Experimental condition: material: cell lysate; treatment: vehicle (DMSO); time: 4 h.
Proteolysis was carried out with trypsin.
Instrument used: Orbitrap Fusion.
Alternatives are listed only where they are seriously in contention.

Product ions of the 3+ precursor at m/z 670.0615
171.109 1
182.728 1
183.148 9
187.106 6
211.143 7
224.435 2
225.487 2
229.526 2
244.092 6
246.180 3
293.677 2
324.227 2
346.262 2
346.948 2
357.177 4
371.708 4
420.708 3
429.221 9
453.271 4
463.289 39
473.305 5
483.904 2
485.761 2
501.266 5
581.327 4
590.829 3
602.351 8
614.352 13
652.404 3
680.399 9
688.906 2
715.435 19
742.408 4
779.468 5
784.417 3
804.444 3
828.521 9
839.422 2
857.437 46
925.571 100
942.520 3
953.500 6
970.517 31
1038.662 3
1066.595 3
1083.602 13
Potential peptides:
  K[Carboxymethyl]ISNIQDLLPLLEQVVK (prob. 75%)
Neutral mass: 2007.163 Da
Peak annotations: 246.180 (y(2) +VK), 473.305 (y(4) +QV), 602.351 (y(5) +E), 715.435 (y(6) +L), 828.521 (y(7) +L), 925.571 (y(8) +P), 463.289 (y(8)^2), 1038.662 (y(9) +L), 501.266 (b(4)), 614.352 (b(5) +I), 742.408 (b(6) +Q), 371.708 (b(6)^2), 857.437 (b(7) +D), 429.221 (b(7)^2), 970.517 (b(8) +L), 485.761 (b(8)^2), 1083.602 (b(9) +L), 590.829 (b(10)^2 +P), 688.906 (y(12)-18^2), 839.422 (b(7)-18), 420.708 (b(7)-17^2), 953.500 (b(8)-17), 942.520 (a(8)), 183.148 (int LP-28), 211.143 (int LP), 244.092 (int QD), 324.227 (int LLP), 357.177 (int IQD), 453.271 (int PLLE), 581.327 (int PLLEQ), 680.399 (int PLLEQV)